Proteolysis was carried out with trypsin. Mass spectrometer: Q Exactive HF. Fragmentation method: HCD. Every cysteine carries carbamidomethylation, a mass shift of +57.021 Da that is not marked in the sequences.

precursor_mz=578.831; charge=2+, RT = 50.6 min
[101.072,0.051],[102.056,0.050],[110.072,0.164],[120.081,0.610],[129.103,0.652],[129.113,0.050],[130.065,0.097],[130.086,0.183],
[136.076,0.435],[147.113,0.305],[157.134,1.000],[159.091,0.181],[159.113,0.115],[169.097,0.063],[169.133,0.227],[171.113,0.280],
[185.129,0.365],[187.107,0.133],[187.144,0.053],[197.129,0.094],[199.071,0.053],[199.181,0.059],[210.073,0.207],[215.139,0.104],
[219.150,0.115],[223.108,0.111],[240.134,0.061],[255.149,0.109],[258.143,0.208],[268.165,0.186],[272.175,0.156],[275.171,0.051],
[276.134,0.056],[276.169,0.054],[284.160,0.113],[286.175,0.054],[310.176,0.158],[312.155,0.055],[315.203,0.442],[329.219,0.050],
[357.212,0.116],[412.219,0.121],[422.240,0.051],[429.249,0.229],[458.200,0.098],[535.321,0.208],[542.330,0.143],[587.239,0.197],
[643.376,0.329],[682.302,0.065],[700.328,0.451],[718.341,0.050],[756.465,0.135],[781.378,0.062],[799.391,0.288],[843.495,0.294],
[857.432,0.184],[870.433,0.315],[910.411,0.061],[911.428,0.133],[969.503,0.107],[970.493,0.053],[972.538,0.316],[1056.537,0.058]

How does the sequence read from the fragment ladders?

The uncharged mass of the precursor at m/z 578.831 (2+) is 1155.647 Da.

Reading from the C-terminal end, the y series starts at water plus a proton (19.018):
y1 147.113: +128.095 = K
y3 315.203: +168.090 = a gap consistent with A + P
y4 429.249: +114.046 = N
y5 542.330: +113.081 = L/I
y6 643.376: +101.046 = T
y7 756.465: +113.089 = L/I
y8 843.495: +87.030 = S
y9 972.538: +129.043 = E
Beyond the last y ion, up to the whole peptide (MH+): 184.12 = a gap consistent with A + L/I

These steps get as far as [gap 184.12]ESLTLN[gap 168.090]K, leaving the gaps open. Each L may be isoleucine.

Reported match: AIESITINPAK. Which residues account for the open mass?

AI weighs 184.121, for the gap of 184.12.
PA weighs 168.090, for the gap of 168.090.
Whole peptide: calculated 1155.650 Da, measured 1155.647.

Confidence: firm, 99%
Marked peaks:
m/z 157.134: a2
m/z 129.103: y1-H2O
m/z 315.203: y3
m/z 185.129: b2
m/z 643.376: y6
m/z 972.538: y9
m/z 147.113: y1
m/z 843.495: y8
m/z 429.249: y4
m/z 130.086: y1-NH3
m/z 542.330: y5
m/z 756.465: y7
m/z 412.219: y4-NH3
m/z 286.175: a3
m/z 102.056: imm(E)